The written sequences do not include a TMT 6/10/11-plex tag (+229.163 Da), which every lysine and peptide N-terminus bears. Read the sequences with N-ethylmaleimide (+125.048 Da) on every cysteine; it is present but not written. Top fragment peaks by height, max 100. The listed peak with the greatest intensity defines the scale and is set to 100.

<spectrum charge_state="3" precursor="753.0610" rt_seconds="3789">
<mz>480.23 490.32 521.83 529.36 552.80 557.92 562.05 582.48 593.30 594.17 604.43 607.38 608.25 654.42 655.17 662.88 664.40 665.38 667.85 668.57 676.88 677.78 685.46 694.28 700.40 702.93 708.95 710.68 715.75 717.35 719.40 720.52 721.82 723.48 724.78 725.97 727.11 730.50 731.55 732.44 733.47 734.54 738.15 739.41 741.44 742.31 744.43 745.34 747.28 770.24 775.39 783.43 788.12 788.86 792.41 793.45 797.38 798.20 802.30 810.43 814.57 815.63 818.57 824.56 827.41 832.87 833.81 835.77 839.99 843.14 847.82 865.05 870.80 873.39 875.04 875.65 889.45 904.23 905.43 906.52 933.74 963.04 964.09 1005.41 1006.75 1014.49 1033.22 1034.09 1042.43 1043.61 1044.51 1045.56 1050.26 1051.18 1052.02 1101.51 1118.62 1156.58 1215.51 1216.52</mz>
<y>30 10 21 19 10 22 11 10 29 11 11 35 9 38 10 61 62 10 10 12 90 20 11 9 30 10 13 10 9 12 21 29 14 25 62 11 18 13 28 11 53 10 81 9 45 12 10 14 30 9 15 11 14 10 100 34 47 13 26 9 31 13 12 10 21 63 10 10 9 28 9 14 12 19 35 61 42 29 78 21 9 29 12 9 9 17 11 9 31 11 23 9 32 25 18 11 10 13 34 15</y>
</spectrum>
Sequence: TVVSEQCNHLQAIFASR
Assignment confidence: 99%
Mods: only the fixed ones
Precursor error: +3.9 ppm
Share of listed intensity explained: 41%
Bonds covered: 11 of 16
Precursor neutral mass: 2256.161 Da
Annotated peaks: 480.23 (y(4)) | 521.83 (y(9)^2) | 529.36 (b(3)) | 593.30 (y(5)) | 594.17 (y(5) M+1) | 664.40 (y(6)) | 665.38 (y(6) M+1) | 676.88 (b(9)^2) | 733.47 (b(10)^2) | 745.34 (b(5)) | 747.28 (precursor-18^3) | 775.39 (y(7)-17) | 792.41 (y(7)) | 793.45 (y(7) M+1) | 797.38 (b(11)^2) | 832.87 (b(12)^2) | 865.05 (y(14)^2) | 873.39 (b(6)) | 889.45 (b(13)^2) | 905.43 (y(8)) | 906.52 (y(8) M+1) | 963.04 (b(14)^2) | 1042.43 (y(9) or b(16)^2) | 1101.51 (b(7)) | 1156.58 (y(10)) | 1215.51 (b(8)) | 1216.52 (b(8) M+1)

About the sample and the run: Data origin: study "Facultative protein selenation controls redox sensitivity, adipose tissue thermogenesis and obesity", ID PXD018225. Sample: Mus musculus. The proteins underwent trypsin digestion. Fragmentation by CID; spectra measured on LTQ Orbitrap Velos. Fragment masses are of low resolution, good to about 0.5 m/z.